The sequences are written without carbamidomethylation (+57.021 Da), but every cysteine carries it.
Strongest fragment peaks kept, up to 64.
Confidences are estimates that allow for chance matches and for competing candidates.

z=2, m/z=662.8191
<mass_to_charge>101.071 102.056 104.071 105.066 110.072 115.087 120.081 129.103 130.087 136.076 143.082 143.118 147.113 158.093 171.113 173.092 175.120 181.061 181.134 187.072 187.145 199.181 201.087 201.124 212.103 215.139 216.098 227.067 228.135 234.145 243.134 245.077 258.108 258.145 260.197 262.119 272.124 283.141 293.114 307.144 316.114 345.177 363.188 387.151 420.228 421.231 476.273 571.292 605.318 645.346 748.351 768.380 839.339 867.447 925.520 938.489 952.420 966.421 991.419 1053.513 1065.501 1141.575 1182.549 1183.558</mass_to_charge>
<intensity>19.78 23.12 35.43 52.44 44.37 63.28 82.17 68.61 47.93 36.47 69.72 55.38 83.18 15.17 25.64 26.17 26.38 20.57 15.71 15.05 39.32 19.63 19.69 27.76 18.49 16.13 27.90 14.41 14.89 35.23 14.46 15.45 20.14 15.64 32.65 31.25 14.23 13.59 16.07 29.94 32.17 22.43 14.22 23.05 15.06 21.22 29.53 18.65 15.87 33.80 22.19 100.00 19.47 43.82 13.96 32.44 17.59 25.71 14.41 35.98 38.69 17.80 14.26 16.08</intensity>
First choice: AAEDAVYELQ(deam)SK, confident
Mods: deamidation on Q10 | Share of listed intensity explained: 43% | Backbone bonds with an ion: 10 of 11 | From protein: Envoplakin (EVPL, Q92817) | Residues: 1346-1357 | Taxon: Homo sapiens | Measured neutral mass: 1323.624 Da
Matched peaks:
147.11 → y1
234.15 → y2
363.19 → y3
476.27 → y4
605.32 → y5
768.38 → y6
867.45 → y7
938.49 → y8
1053.51 → y9
1182.55 → y10
143.08 → b2
272.12 → b3
387.15 → b4
129.10 → y1-18
130.09 → y1-17
345.18 → y3-18
115.09 → a2
316.11 → AED internal
102.06 → E immonium
136.08 → Y immonium
1183.56 → y10 13C

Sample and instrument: This one is from Homo sapiens. Conditions of this sample: material: saliva; clinical group: healthy; fraction: 2. For digestion, trypsin was used. Fragmented by HCD.